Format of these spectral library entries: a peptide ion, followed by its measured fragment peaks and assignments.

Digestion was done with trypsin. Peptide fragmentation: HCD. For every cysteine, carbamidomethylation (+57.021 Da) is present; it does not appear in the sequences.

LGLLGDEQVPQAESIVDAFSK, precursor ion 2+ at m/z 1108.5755
{171.112, 87} b2
{173.127, 43}
{183.112, 66}
{183.148, 62}
{211.180, 62}
{212.102, 43}
{225.158, 50}
{226.118, 214}
{227.175, 48}
{228.133, 78}
{234.123, 55}
{234.144, 156} y2
{239.174, 163}
{240.096, 94}
{242.149, 48}
{245.076, 56}
{254.148, 51}
{258.107, 95}
{278.149, 42}
{284.196, 299} b3
{286.139, 129} int(LGD)
{297.155, 228} int(PQA)
{306.146, 49} int(AFS)
{325.150, 88}
{327.128, 43}
{338.241, 78}
{339.165, 92}
{341.219, 61} int(GLLG)
{350.206, 60}
{352.259, 54}
{353.217, 62}
{369.287, 47}
{373.134, 73} int(DEQ)
{381.214, 144} y3
{383.266, 63}
{395.229, 55}
{399.220, 43} int(LLGD)
{409.171, 48}
{415.183, 87} int(LGDE)
{426.196, 385} int(PQAE)
{430.156, 67} int(GDEQ)
{433.208, 48} int(VDAF)
{438.235, 98}
{452.250, 248} y4
{456.243, 63}
{457.215, 44}
{466.303, 42}
{479.262, 61}
{483.250, 45}
{484.207, 46}
{495.216, 56}
{498.216, 55}
{513.232, 92} int(PQAES)
{529.224, 52}
{543.236, 52}
{551.322, 47} b6-H2O
{567.276, 236} y5
{569.327, 82} b6
{579.285, 50}
{597.284, 82}
{598.311, 83}
{608.305, 129}
{611.305, 124}
{623.368, 43}
{624.292, 44}
{626.309, 66} int(PQAESI)
{642.313, 61}
{656.321, 51}
{666.347, 248} y6
{668.331, 46}
{680.359, 66} b7-H2O
{695.334, 61}
{698.375, 46} b7
{707.361, 61}
{710.374, 68}
{713.345, 45}
{715.397, 59}
{725.391, 62}
{767.396, 49}
{779.427, 86} y7
{794.396, 82}
{808.418, 53} b8-H2O
{812.411, 100}
{826.429, 78} b8
{840.407, 215}
{866.460, 149} y8
{907.476, 58} b9-H2O
{925.487, 80} b9
{968.520, 81}
{990.506, 93}
{995.502, 88} y9
{1040.495, 66}
{1066.532, 127} y10
{1167.628, 53}
{1273.635, 81} y12-H2O
{1291.652, 999} y12
{1390.712, 96} y13
{1391.734, 92}
{1501.754, 83} y14-NH3
{1648.821, 44}
Probability correct: 99%